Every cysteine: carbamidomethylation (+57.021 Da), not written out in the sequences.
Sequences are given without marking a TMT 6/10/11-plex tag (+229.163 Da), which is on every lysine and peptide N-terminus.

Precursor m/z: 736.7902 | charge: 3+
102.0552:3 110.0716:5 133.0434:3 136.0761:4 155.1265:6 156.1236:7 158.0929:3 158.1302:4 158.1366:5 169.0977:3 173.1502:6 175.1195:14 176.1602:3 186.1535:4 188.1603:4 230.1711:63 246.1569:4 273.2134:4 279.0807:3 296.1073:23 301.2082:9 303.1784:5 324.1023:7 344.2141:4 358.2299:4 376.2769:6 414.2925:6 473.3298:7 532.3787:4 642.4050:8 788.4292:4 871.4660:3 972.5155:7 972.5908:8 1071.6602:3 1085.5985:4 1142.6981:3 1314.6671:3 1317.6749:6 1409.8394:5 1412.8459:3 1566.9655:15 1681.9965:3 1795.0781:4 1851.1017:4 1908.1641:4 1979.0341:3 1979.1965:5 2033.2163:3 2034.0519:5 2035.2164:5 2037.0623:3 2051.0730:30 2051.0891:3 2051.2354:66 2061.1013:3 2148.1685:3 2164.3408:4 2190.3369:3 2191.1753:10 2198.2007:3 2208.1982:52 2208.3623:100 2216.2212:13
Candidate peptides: {"AILDKTTNKCK": "90%"}
Chemical formula: C86[13C]16H178N20[15N]4O26S
Theoretical neutral mass: 2207.3483 Da
Explained intensity: 36%
Cleavages seen: 5 of 10
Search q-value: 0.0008
Fragment ions:
102.0552 3 n/a
110.0716 5 n/a
133.0434 3 immonium C(cam)
136.0761 4 n/a
155.1265 6 n/a
156.1236 7 n/a
158.0929 3 n/a
158.1302 4 n/a
158.1366 5 n/a
169.0977 3 n/a
173.1502 6 n/a
175.1195 14 n/a
176.1602 3 n/a
186.1535 4 n/a
188.1603 4 n/a
230.1711 63 whole tag
246.1569 4 n/a
273.2134 4 a1
279.0807 3 n/a
296.1073 23 n/a
301.2082 9 b1
303.1784 5 n/a
324.1023 7 n/a
344.2141 4 n/a
358.2299 4 n/a
376.2769 6 y1
414.2925 6 b2
473.3298 7 n/a
532.3787 4 n/a
642.4050 8 b4
788.4292 4 n/a
871.4660 3 n/a
972.5155 7 n/a
972.5908 8 n/a
1071.6602 3 n/a
1085.5985 4 n/a
1142.6981 3 n/a
1314.6671 3 n/a
1317.6749 6 n/a
1409.8394 5 n/a
1412.8459 3 n/a
1566.9655 15 y7
1681.9965 3 y8
1795.0781 4 y9
1851.1017 4 n/a
1908.1641 4 y10
1979.0341 3 n/a
1979.1965 5 n/a
2033.2163 3 n/a
2034.0519 5 n/a
2035.2164 5 n/a
2037.0623 3 n/a
2051.0730 30 n/a
2051.0891 3 n/a
2051.2354 66 n/a
2061.1013 3 n/a
2148.1685 3 n/a
2164.3408 4 n/a
2190.3369 3 n/a
2191.1753 10 n/a
2198.2007 3 n/a
2208.1982 52 n/a
2208.3623 100 parent
2216.2212 13 n/a

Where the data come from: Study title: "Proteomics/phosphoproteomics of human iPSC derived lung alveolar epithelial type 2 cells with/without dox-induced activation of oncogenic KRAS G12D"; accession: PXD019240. The origin of the sample is Homo sapiens. Sample conditions: strain: iPSC line with NKX2-1 GFP and SFTPC tdTomato reporters; material: iPSC-derived alveolar epithelial type 2 cells; genotype: doxycycline-inducible KRAS G12D in AAVS1; extract: whole proteome; tmt mix: doxycycline vs vehicle. Protein cleavage by trypsin. The spectra were recorded on Q Exactive HF-X. Peaks come from MaxQuant's processed lists, in which most multiply charged fragments are given as 1+.